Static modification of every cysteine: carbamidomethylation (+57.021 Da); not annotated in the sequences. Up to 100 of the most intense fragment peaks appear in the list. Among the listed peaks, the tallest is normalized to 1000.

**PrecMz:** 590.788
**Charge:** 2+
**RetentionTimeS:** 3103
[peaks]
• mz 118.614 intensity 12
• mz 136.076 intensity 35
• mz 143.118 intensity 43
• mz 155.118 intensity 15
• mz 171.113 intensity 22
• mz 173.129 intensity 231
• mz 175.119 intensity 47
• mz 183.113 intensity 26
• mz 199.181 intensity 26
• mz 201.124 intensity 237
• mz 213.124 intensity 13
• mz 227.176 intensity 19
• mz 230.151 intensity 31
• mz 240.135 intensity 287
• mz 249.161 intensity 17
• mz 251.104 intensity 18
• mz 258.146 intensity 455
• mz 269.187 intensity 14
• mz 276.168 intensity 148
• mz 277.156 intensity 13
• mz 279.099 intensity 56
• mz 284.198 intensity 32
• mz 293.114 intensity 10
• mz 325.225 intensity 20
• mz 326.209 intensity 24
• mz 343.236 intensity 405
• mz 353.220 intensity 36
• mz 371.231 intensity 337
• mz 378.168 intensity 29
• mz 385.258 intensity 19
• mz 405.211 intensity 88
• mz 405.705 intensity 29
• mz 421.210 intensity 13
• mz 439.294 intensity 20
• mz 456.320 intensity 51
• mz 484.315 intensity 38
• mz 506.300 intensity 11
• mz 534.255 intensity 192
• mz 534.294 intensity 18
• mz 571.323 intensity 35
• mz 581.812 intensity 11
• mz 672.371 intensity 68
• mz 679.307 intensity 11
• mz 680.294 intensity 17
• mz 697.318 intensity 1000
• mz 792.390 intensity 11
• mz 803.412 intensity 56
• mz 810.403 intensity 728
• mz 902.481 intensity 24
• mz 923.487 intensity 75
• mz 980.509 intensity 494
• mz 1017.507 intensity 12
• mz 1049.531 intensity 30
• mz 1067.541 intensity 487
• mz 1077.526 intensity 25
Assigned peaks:
  672.371 y6
  803.412 y7
  279.099 b2
  175.119 y1
  136.076 immonium Y
  571.323 y5
  378.168 b3
  902.481 y8
  385.258 y3
  251.104 a2
  1017.507 y9
Rank 1: YDVMTGEPIR
Assignment confidence: strong, 90%
Elemental formula: C51H81N13O17S
Calculated monoisotopic mass: 1179.5594 Da
Residues the ladder does not order: G6-E7, P8-I9
Further peaks fit a co-eluting peptide: ISGLIYEETR (2+), giving b2 201.124, b3 258.146, y2 276.168, b4 371.231, y3 405.211, b5 484.315, y4 534.255, y5 697.318, y6 810.403, y7 923.487, y8 980.509, y9 1067.541

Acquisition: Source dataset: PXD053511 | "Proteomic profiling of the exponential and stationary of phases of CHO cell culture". Biological source: Cricetulus griseus. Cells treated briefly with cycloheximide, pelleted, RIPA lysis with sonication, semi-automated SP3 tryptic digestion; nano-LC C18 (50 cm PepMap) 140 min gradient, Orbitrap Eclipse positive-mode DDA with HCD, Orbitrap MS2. Sample conditions: strain: CHO-K1GS (non-antibody producing); material: cell pellet; medium: CD FortiCHO with 4 mM L-glutamine; treatment: cycloheximide before harvest; dose: 100 µg/ml for 5 min; time: 96 h (exponential phase). The protein sample was treated with trypsin for digestion. The fragmentation method was HCD, and the measurements were made on Orbitrap Eclipse.